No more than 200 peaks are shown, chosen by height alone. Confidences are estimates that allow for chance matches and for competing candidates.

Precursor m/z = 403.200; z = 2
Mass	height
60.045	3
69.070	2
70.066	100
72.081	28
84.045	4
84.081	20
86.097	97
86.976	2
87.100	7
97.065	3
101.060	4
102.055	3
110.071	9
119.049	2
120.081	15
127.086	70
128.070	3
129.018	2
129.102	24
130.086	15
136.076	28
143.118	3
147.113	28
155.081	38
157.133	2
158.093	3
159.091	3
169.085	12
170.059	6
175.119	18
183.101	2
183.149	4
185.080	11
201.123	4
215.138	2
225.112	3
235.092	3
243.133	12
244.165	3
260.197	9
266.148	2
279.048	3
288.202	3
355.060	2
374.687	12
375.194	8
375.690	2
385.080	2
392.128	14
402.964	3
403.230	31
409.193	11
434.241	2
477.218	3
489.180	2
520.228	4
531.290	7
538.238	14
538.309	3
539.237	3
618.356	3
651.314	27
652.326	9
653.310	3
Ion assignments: 70.066 is immonium P, 84.045 is immonium E-H2O, 84.081 is immonium K-NH3, 86.097 is immonium L/I, 87.100 is immonium L/I M+1, 102.055 is immonium E, 127.086 is a2, 129.102 is y1-H2O, 130.086 is y1-NH3, 147.113 is y1, 155.081 is b2, 215.138 is int LE-CO, 243.133 is int LE, 260.197 is y2, 279.048 is int EC[Methylthio], 374.687 is y6²⁺, 392.128 is int LEC[Methylthio], 409.193 is y3, 489.180 is int PLEC[Methylthio], 520.228 is y4-H2O, 538.238 is y4, 539.237 is y4 M+1, 651.314 is y5
Candidates, best first:
- GPLEC[Methylthio]IK [near certain]
Elemental formula: C34H60N8O10S2
Matched intensity: 67%
Backbone bonds with an ion: 6 of 6
Organism: Saccharomyces cerevisiae
Precursor neutral mass: 804.385 Da

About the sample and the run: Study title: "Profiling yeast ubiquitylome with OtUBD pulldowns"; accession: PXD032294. The sample material stems from Saccharomyces cerevisiae. Recorded for this sample: material: whole cell lysate, affinity pulldown eluate; medium: YPD; time: mid-exponential phase. Digestion was done with trypsin. Mass spectrometer: Q Exactive.